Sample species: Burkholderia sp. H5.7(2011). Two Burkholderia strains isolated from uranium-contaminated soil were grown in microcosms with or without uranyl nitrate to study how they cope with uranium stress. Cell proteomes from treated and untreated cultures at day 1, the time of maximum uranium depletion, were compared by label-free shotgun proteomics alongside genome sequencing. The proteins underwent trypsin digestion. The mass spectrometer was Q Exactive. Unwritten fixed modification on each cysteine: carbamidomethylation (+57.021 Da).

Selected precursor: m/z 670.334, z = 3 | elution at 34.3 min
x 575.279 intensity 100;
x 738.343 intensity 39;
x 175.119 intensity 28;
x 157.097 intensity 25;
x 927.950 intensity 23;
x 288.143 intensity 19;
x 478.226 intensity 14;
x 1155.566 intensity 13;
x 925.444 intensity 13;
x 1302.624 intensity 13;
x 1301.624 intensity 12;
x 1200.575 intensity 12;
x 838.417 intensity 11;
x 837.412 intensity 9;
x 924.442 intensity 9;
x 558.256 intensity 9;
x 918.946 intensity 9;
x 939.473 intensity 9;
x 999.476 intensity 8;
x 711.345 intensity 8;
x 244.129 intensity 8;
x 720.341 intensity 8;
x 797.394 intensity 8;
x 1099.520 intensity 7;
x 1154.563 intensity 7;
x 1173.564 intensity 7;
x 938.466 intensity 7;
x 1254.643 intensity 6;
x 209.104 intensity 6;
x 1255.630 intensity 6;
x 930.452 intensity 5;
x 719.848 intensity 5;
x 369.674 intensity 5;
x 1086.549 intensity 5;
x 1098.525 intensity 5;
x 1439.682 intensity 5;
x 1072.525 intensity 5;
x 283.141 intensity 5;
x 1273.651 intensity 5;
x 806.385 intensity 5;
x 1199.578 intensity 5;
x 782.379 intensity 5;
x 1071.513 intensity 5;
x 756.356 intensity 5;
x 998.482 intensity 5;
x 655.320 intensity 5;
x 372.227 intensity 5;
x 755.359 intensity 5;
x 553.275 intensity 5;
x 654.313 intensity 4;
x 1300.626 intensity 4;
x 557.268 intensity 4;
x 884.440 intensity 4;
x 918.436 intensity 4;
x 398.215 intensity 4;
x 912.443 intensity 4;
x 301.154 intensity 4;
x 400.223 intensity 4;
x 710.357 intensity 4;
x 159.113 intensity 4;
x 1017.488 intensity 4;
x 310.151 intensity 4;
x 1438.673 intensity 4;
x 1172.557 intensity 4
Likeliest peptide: GVSGVTAHTGAFSVYPSTDR
Assignment confidence: 0.99
Mods: none
Theoretical neutral mass: 2007.9650 Da
Precursor neutral mass: 2007.980 Da
Peak assignments:
575.279	y5
738.343	y6
175.119	y1
157.097	b2
288.143	y5++
478.226	y4
837.412	y7
924.442	y8
558.256	y5-NH3
918.946	y18-NH3++ isotope
244.129	b3
1154.563	b13-H2O
938.466	b11
209.104	int AH
369.674	y6++
1072.525	y9 isotope
283.141	b4-H2O
1199.578	y11
1071.513	y9
372.227	a5
1300.626	y12
557.268	y5-H2O
918.436	y18-NH3++
301.154	b4
400.223	b5
310.151	int TAH